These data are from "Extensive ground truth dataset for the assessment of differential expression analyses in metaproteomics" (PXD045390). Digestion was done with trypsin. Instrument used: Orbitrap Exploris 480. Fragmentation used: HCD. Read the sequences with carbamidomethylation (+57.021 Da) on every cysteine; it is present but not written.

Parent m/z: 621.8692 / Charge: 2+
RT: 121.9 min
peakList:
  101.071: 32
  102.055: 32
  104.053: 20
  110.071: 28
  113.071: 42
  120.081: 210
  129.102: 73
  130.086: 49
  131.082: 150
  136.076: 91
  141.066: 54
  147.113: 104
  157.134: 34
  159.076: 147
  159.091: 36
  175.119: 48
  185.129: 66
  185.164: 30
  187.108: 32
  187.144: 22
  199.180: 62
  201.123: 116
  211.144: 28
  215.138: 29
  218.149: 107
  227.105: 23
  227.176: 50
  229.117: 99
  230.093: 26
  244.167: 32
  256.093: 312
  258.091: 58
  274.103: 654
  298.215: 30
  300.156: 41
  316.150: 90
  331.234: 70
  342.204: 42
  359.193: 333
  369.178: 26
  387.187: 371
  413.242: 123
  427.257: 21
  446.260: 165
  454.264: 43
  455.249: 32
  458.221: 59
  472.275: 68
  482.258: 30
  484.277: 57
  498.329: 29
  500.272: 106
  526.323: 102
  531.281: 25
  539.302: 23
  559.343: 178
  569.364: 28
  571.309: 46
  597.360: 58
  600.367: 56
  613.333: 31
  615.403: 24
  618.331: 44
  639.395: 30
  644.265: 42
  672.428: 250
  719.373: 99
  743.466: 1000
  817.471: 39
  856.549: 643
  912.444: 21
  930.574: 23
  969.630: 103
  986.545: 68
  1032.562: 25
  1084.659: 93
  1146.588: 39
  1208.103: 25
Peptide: ASDLIALLDLAK
ID confidence: high, 99%
Modifications: none
Calculated monoisotopic mass: 1241.7231 Da
Mass error: +0.6 ppm
Bond coverage: 10 of 11
Fragment ions: y7 at 743.47, b3 at 274.10, y8 at 856.55, b4 at 387.19, a4 at 359.19, b3-H2O at 256.09, y6 at 672.43, y5 at 559.34, y4 at 446.26, a2 at 131.08, b2 at 159.08, int(DLIA) at 413.24, y2-NH3 at 201.12, y2 at 218.15, b5 at 500.27, y1 at 147.11, y9 at 969.63, int(DL) at 229.12, y10 at 1084.66, int(SDL) at 316.15, y1-H2O at 129.10, y3 at 331.23, a5 at 472.28, int(IA) at 185.13, int(LI-CO) at 199.18, b2-H2O at 141.07, int(LI) at 227.18, y1-NH3 at 130.09, b6 at 571.31, int(DLI) at 342.20, int(DLA) at 300.16, int(IA-CO) at 157.13, b5-H2O at 482.26, int(LIA) at 298.22, b4-H2O at 369.18